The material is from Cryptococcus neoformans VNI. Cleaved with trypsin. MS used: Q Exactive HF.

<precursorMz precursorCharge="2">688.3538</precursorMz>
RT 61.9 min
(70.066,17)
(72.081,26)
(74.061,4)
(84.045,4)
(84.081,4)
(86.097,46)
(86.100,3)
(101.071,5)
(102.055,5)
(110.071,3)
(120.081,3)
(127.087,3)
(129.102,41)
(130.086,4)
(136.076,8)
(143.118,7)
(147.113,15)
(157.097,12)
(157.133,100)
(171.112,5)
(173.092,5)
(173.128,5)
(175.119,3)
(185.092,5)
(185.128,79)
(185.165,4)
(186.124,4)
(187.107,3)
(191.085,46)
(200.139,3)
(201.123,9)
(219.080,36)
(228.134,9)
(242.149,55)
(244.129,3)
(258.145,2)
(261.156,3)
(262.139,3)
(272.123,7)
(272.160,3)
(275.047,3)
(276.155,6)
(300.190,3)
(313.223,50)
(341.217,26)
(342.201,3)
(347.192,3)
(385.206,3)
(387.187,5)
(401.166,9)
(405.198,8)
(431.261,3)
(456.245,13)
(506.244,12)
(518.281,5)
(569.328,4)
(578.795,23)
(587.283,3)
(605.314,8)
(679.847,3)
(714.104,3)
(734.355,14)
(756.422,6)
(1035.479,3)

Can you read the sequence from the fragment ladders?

The precursor has m/z 688.3538 and charge 2+, which gives a neutral mass of 1374.693 Da.

y series, reading in from the C-terminus, initial value water plus a proton (19.018):
y1 147.113: +128.095 = K
y2 276.155: +129.042 = E
y3 405.198: +129.043 = E
y4 506.244: +101.046 = T
y5 605.314: +99.070 = V
y6 734.355: +129.041 = E
y ion 1035.479: +301.124 = tentatively D + W, order unknown
From the last y ion to the intact peptide (MH+): 340.22 = a gap of unknown composition

For the b series, read from the N-terminus and start from a proton (1.007):
b2 185.128: +184.121 = tentatively A + L/I, order unknown
b3 242.149: +57.021 = G
b4 341.217: +99.068 = V
b5 456.245: +115.028 = D

b 456.245 plus y 734.355 differs from the neutral mass plus two protons by 186.11 = tentatively S + V, order unknown

The steps fix [gap 184.121]GVD[gap 186.11]EVTEEK, where a mass stands for residues that they leave open.

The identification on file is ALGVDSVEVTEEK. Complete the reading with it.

- AL: calculated 184.121, observed 184.121
- SV: calculated 186.100, observed 186.11
Calculated mass 1374.688 Da; observed 1374.693 Da.

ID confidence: 0.99
Identified fragments:
| m/z | ion |
|---|---|
| 72.081 | imm. V |
| 74.061 | imm. T |
| 84.045 | imm. E-H2O |
| 84.081 | imm. K-NH3 |
| 86.097 | imm. L/I |
| 102.055 | imm. E |
| 129.102 | y_1-H2O |
| 130.086 | y_1-NH3 |
| 143.118 | int(LG-CO) |
| 147.113 | y_1 |
| 157.097 | int(GV) |
| 157.133 | a_2 |
| 171.112 | int(LG) |
| 173.128 | int(VT-CO) |
| 185.128 | b_2 |
| 187.107 | int(SV) |
| 201.123 | int(VT) |
| 242.149 | b_3 |
| 258.145 | y_2-H2O |
| 272.123 | int(GVD) |
| 276.155 | y_2 |
| 313.223 | a_4 |
| 341.217 | b_4 |
| 385.206 | int(LGVD) |
| 387.187 | y_3-H2O |
| 405.198 | y_3 |
| 456.245 | b_5 |
| 506.244 | y_4 |
| 587.283 | y_11-H2O^2 |
| 605.314 | y_5 |
| 734.355 | y_6 |
| 1035.479 | y_9 |